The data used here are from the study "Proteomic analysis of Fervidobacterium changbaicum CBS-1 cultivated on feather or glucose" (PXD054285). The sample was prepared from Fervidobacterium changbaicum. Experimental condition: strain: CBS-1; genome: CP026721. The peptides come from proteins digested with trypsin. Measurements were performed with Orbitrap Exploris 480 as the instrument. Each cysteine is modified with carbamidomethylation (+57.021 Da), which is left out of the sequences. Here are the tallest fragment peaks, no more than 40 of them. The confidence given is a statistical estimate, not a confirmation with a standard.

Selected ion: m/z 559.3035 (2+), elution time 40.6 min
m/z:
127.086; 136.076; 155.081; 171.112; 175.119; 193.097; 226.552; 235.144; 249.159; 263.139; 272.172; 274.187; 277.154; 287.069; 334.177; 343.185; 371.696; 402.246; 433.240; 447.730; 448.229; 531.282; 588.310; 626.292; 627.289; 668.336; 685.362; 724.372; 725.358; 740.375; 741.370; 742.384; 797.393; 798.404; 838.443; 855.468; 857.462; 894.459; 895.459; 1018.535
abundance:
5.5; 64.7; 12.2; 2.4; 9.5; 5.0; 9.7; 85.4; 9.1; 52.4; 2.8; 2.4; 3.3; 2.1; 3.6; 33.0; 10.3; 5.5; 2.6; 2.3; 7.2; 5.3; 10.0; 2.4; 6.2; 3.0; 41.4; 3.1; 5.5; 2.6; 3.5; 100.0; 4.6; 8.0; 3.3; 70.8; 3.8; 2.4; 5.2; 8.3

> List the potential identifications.
1) VYLGPGEQVR, 0.99

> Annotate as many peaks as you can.
int. GP-CO 127.086 | Imm-Y 136.076 | int. GP 155.081 | int. LG 171.112 | y1+ 175.119 | a2+ 235.144 | int. YL-CO 249.159 | b2+ 263.139 | y2+ 274.187 | int. YL 277.154 | y6-H2O++ 334.177 | y6++ 343.185 | y7++ 371.696 | y3+ 402.246 | b4+ 433.240 | y5+ 588.310 | y6-NH3+ 668.336 | y6+ 685.362 | y7-H2O+ 724.372 | y7-NH3+ 725.358 | y7+ 742.384 | y8-NH3+ 838.443 | y8+ 855.468 | y9+ 1018.535